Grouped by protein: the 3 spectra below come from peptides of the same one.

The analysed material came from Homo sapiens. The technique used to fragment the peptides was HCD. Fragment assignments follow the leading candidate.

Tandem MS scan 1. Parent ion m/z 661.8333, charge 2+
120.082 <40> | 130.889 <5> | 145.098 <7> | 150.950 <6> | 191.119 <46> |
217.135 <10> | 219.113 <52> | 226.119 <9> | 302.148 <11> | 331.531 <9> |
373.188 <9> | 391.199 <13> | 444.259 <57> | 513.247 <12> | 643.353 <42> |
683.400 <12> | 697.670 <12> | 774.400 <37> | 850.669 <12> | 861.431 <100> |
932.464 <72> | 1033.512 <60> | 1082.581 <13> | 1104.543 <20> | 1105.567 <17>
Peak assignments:
Imm-F 120.082
a2 191.119
b2 219.113
internal QP 226.119
b4-H2O 373.188
b4 391.199
y4 444.259
y6 643.353
y7 774.400
y8 861.431
y9 932.464
y10 1033.512
y11 1104.543
Putative peptide: AFATASMAQPATR
Confidence: 0.99

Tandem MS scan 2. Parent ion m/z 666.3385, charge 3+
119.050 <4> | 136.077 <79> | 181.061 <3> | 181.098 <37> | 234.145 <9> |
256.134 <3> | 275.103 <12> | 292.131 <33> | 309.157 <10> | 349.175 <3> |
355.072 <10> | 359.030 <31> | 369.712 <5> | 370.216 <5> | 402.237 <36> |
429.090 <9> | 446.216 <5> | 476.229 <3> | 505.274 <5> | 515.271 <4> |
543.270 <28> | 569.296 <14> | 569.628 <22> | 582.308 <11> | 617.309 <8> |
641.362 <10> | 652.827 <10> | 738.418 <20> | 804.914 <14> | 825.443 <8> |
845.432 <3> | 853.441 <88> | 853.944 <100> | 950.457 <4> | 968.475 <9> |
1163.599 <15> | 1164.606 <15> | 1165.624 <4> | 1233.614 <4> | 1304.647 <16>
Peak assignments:
Imm-Y 136.077
y2 234.145
b2-NH3 275.103
b2 292.131
internal PPN 309.157
y8 2+ 369.712
y4 402.237
internal PNPH 446.216
y11 2+ 505.274
b10 2+ 543.270
y18 3+ 569.296
y18 3+ M+1 569.628
y13 2+ 582.308
y7 641.362
y8 738.418
y17 2+ 804.914
y9 825.443
y18 2+ 853.441
y18 2+ M+1 853.944
y13 1163.599
y13 M+1 1164.606
Putative peptide: YQPPNPHPGPSSPPAAPASK
Confidence: 0.99

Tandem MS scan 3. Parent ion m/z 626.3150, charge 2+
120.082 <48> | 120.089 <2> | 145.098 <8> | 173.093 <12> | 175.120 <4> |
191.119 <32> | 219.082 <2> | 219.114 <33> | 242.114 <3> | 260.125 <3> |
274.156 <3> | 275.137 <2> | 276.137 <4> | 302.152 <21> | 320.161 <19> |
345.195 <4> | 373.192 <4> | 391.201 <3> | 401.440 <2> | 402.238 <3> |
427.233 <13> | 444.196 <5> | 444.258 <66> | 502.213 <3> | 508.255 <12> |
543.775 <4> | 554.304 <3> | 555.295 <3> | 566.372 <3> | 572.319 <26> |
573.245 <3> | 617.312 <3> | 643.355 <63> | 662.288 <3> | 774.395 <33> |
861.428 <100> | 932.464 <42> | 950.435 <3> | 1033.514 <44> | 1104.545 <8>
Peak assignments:
Imm-F 120.082
internal AT-CO 145.098
internal AT 173.093
y1 175.120
a2 191.119
internal SM 219.082
b2 219.114
internal TAS-H2O 242.114
internal TAS 260.125
b3-H2O 302.152
b3 320.161
b4-H2O 373.192
b4 391.201
y4-NH3 427.233
y4 444.258
y10-H2O 2+ 508.255
y11-H2O 2+ 543.775
y5-H2O 554.304
y5-NH3 555.295
y5 572.319
p-H2O 2+ 617.312
y6 643.355
y7 774.395
y8 861.428
y9 932.464
y10 1033.514
y11 1104.545
Putative peptide: FATASMAQPATR
Confidence: 0.99

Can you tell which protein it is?
Ribonuclease P protein subunit p25 (RPP25, Q9BUL9).

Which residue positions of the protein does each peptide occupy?
AFATASMAQPATR (51-63), FATASMAQPATR (52-63), YQPPNPHPGPSSPPAAPASK (151-170).

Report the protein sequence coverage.
33 of 199 amino acid residues (17%).